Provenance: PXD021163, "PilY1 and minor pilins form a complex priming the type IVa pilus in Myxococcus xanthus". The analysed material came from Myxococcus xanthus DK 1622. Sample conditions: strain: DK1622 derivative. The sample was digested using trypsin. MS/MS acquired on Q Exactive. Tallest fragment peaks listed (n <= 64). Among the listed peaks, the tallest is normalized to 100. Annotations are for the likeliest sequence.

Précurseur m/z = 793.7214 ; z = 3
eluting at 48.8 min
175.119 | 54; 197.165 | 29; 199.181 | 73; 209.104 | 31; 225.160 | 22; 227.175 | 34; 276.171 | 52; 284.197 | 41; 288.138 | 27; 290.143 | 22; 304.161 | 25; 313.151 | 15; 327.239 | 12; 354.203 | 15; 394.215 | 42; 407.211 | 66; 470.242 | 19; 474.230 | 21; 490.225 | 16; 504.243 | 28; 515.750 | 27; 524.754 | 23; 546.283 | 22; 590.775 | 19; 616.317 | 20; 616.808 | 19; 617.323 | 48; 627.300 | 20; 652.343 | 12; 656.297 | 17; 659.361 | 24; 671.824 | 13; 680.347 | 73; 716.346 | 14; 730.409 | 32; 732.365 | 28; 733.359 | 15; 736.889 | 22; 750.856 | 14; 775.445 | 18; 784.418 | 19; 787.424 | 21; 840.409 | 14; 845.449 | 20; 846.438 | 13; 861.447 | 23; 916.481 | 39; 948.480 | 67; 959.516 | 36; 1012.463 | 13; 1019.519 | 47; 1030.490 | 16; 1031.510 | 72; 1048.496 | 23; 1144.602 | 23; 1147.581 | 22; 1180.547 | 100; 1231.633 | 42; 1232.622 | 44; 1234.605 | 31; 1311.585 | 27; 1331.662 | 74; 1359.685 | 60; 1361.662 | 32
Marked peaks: 175.119 y1, 209.104 b2, 304.161 y2, 313.151 int(PSQ), 394.215 b7^2+, 474.230 b8^2+, 504.243 y4, 515.750 b9-18^2+, 524.754 b9^2+, 546.283 b5, 617.323 y5, 659.361 b6, 671.824 b12-18^2+, 716.346 b13^2+, 730.409 y6, 750.856 b14-18^2+, 787.424 b7, 861.447 y7, 948.480 y8, 1019.519 y9, 1030.490 b9-18, 1048.496 b9, 1147.581 y10, 1234.605 y11, 1331.662 y12
Hits:
1. HAVTHLQC(cam)TPSQASMLLAEER [0.99]
PTMs: carbamidomethylation on C8
Explained intensity: 38%
Species: Myxococcus xanthus
Residues whose order the peaks leave open: H1-A2, V3-H5, A18-E19